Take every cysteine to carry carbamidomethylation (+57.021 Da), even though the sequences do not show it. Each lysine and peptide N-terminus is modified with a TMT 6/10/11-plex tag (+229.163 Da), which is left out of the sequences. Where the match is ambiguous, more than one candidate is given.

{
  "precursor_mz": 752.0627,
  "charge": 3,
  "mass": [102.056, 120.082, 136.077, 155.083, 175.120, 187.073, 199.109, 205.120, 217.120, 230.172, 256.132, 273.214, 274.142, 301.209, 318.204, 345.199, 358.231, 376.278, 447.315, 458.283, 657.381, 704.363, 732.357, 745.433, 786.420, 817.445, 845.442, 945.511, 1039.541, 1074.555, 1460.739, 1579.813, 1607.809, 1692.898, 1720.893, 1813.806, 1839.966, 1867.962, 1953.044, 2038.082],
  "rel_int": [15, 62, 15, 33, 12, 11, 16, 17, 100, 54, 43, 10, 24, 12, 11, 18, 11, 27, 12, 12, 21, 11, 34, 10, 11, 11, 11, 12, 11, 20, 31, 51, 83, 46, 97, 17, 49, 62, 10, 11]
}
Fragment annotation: 217.120 = y2+ +PT | 274.142 = y3+ +G | 301.209 = b1+ +A | 358.231 = b2+ +G | 657.381 = b5+ +LAD | 786.420 = b6+ +E | 1460.739 = b12+ | 1607.809 = b13+ +F | 1720.893 = b14+ +L | 1867.962 = b15+ +F | 2038.082 = b17+ +LG | 102.056 = y1-H2O+ | 199.109 = y2-H2O+ | 256.132 = y3-H2O+ | 1579.813 = y14-H2O+ | 1039.541 = b8-NH3+ | 273.214 = a1+ | 1692.898 = a14+ | 1839.966 = a15+ | 155.083 = int. GP | 187.073 = int. AD | 120.082 = imm. F | 136.077 = imm. Y | 230.172 = cleaved tag
Best candidate: AGLADENRPYGSFLFLGPT
Certainty: high
Mods: only the fixed ones
Molecular formula: C101[13C]4H157N24[15N]O30
Error: +1.3 ppm
Explained intensity: 78%
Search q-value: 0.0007
Species: Cupriavidus necator
Specificity: one end was not made by the enzyme
Order taken from the database: L3-D5, N7-S12, P18-T19

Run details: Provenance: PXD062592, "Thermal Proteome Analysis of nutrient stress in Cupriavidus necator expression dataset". Taxonomy: Cupriavidus necator H16. The sample: strain: H16; material: cells. Proteins were subjected to digestion with trypsin. Instrument of acquisition: Q Exactive. Peaks come from MaxQuant's processed lists, in which most multiply charged fragments are given as 1+.